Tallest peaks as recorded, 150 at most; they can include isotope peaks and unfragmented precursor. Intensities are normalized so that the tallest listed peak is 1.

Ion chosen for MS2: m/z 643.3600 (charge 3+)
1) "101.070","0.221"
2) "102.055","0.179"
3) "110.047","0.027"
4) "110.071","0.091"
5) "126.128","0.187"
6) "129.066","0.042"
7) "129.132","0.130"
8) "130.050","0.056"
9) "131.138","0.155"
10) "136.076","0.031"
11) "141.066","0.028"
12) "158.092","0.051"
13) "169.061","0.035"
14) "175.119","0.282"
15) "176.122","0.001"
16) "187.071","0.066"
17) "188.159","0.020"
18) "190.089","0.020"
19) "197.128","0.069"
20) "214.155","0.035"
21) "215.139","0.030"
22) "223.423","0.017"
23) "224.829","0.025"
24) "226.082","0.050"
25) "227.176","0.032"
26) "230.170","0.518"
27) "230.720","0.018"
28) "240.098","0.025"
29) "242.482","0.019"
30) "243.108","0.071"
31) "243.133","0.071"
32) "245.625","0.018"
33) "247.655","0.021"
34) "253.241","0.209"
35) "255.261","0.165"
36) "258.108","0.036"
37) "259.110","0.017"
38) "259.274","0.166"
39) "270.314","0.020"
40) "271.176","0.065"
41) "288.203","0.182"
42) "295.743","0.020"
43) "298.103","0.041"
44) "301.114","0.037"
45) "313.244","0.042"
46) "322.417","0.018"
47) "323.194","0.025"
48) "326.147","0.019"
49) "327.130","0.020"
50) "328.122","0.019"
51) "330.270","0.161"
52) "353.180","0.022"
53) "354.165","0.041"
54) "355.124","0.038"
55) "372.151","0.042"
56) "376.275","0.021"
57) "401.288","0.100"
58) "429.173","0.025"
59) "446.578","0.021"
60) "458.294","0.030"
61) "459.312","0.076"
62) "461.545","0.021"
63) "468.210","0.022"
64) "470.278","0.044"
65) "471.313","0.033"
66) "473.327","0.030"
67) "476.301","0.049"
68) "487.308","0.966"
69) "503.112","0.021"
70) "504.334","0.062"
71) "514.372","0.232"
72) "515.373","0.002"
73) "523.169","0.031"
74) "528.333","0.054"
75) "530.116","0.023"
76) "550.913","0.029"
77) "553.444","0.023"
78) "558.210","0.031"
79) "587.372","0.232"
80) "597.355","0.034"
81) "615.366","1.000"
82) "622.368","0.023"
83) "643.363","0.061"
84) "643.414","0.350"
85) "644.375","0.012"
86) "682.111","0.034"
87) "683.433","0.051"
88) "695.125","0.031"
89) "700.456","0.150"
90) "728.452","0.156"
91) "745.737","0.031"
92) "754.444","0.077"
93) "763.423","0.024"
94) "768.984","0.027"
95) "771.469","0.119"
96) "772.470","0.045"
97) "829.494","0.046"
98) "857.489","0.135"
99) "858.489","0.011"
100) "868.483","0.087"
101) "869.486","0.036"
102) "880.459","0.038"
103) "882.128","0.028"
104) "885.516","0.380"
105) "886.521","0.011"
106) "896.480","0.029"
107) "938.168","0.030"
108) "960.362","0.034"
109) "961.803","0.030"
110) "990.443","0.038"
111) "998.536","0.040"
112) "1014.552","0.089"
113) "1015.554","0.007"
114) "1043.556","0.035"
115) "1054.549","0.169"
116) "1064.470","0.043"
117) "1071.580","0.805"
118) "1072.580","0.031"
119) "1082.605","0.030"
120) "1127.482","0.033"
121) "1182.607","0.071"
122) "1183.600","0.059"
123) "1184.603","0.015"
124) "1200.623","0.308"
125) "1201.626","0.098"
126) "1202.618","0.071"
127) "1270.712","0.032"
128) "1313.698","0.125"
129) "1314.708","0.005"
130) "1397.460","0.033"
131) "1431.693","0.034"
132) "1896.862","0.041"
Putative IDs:
- K[TMT6plex]EQLEGENQELIIR - 95%
Modified residues: a TMT 6/10/11-plex tag on K1 | Molecular formula: C80[13C]4H143N22[15N]O28 | Theoretical neutral mass: 1927.0577 Da | Precursor mass error: +0.2 ppm | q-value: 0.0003 | Protein: Rootletin (MGAL_10B030738, A0A8B6DTX0) | Protein's organism: Mytilus galloprovincialis | Precursor neutral mass: 1927.058 Da
What each peak is: imm(Q) at 101.070, imm(E) at 102.055, reporter at 126.128, reporter at 129.132, reporter at 131.138, y1-NH3 at 158.092, EG-H2O internal at 169.061, y1 at 175.119, y1 isotope at 176.122, EG internal at 187.071, LE-CO internal at 215.139, LI internal at 227.176, whole tag at 230.170, EQ-H2O internal at 240.098, NQ internal at 243.108, LE internal at 243.133, EQ internal at 258.108, y2-NH3 at 271.176, y2 at 288.203, GEN internal at 301.114, a1 at 330.270, ENQ internal at 372.151, y3 at 401.288, GENQ internal at 429.173, a2 at 459.312, b2-NH3 at 470.278, b2 at 487.308, y4 at 514.372, y4 isotope at 515.373, a3 at 587.372, b3-H2O at 597.355, b3 at 615.366, parent+++ at 643.363, a4 at 700.456, b4 at 728.452, y6-NH3 at 754.444, y6 at 771.469, y6 isotope at 772.470, a5 at 829.494, b5 at 857.489, b5 isotope at 858.489, y7-NH3 at 868.483, y7-NH3 isotope at 869.486, y7 at 885.516, y7 isotope at 886.521, y8 at 1014.552, y8 isotope at 1015.554, b7 at 1043.556, y9-NH3 at 1054.549, y9 at 1071.580, y9 isotope at 1072.580, y10-H2O at 1182.607, y10 at 1200.623, y10 isotope at 1201.626, y11 at 1313.698, y11 isotope at 1314.708

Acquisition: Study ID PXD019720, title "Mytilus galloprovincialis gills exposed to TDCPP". Source species: Mytilus galloprovincialis. Sample conditions: run type: fraction series; material: gills; mixed conditions: control, solvent control (acetone) and TDCPP 10 µg/L at 7 and 28 days; extract: high pH reversed-phase peptide fraction; fraction: fraction 1. Protease for the digest: trypsin. Data acquired on LTQ Orbitrap Elite.